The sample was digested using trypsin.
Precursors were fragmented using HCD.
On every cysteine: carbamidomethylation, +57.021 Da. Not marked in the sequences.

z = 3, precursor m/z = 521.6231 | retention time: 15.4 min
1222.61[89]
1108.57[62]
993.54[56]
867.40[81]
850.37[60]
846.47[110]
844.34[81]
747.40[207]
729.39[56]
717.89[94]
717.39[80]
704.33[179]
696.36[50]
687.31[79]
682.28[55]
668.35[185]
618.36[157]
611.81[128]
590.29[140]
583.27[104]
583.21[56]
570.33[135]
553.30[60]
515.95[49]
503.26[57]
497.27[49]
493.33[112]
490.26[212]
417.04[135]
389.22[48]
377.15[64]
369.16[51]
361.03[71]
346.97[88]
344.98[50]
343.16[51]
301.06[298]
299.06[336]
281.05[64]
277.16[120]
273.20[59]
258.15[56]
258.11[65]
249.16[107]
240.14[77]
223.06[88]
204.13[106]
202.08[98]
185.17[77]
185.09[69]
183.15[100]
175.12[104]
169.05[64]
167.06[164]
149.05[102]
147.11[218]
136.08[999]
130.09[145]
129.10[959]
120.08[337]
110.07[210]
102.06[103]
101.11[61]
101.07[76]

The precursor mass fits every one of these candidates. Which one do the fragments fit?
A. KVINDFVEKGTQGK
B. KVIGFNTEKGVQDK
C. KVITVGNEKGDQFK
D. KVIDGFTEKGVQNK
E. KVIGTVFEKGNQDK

Pick A, KVINDFVEKGTQGK.

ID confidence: firm
Peak assignments: 147.11 [y1] | 204.13 [y2] | 490.26 [y5] | 618.36 [y6] | 747.40 [y7] | 846.47 [y8] | 993.54 [y9] | 497.27 [y9 2+] | 1108.57 [y10] | 1222.61 [y11] | 611.81 [y11 2+] | 668.35 [y12 2+] | 717.89 [y13 2+] | 570.33 [b5] | 717.39 [b6] | 129.10 [y1-H2O] | 130.09 [y1-NH3] | 729.39 [y7-H2O] | 553.30 [b5-NH3] | 277.16 [b5-NH3 2+] | 101.11 [a1] | 515.95 [prec-NH3 3+] | 343.16 [int(IND)] | 377.15 [int(NDF)] | 101.07 [imm(Q)] | 102.06 [imm(E)] | 120.08 [imm(F)]